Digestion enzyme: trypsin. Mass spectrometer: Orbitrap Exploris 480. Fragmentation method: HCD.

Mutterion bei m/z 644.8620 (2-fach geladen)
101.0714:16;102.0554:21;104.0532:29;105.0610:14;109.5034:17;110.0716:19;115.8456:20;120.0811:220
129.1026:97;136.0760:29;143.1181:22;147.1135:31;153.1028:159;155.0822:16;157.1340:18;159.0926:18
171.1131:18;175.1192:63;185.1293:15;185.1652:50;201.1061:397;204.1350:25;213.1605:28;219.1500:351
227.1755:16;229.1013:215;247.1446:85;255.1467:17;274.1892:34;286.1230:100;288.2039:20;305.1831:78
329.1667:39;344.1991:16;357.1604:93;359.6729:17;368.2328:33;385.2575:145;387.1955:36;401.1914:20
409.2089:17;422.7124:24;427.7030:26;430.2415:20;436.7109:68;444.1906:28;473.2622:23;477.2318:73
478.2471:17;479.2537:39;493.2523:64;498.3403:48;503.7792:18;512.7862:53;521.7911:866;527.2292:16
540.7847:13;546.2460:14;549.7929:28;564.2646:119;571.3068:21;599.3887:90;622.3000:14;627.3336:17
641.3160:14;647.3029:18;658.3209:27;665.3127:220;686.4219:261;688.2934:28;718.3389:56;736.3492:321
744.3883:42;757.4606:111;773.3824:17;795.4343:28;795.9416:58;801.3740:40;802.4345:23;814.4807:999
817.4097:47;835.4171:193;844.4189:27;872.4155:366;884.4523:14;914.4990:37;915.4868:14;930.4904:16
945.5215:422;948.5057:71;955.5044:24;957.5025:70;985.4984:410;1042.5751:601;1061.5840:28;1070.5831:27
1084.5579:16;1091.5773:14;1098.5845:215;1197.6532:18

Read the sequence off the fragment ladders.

The precursor m/z of 644.8620 at charge 2+ translates to a neutral mass of 1287.709 Da.

In the y series, reading runs from the C-terminus and begins at water plus a proton (19.018):
y1 175.1192: +156.1014 = R
y2 288.2039: +113.0847 = L/I
y3 385.2575: +97.0536 = P
y4 498.3403: +113.0828 = L/I
y5 599.3887: +101.0484 = T
y6 686.4219: +87.0332 = S
y7 757.4606: +71.0387 = A
y8 814.4807: +57.0201 = G
y9 945.5215: +131.0408 = M
y10 1042.5751: +97.0536 = P
Last y ion to MH+: 246.14 = a gap consistent with F + V

b series read N-terminus first; origin at a proton (1.007):
b2 247.1446: +246.1373 = a gap consistent with F + V
b3 344.1991: +97.0545 = P

Together the steps give [gap 246.1373]PMGASTLPLR, with each open stretch written as its mass. Mass does not tell L from I, so L stands for either.

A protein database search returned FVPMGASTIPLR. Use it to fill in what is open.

- FV: calculated 246.137, observed 246.1373
Peptide mass: 1287.701 Da (calculated).

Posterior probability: 99%
Explained peaks:
M immonium 104.0532
F immonium 120.0811
y1+ 175.1192
int. PM-CO 201.1061
a2+ 219.1500
int. PM 229.1013
b2+ 247.1446
int. PMG 286.1230
y2+ 288.2039
b3+ 344.1991
int. PMGA 357.1604
y3-NH3+ 368.2328
y3+ 385.2575
int. PMGAS 444.1906
y9++ 473.2622
y4+ 498.3403
y10-H2O++ 512.7862
y10++ 521.7911
y5+ 599.3887
y6+ 686.4219
y7+ 757.4606
y8+ 814.4807
y9+ 945.5215
y10+ 1042.5751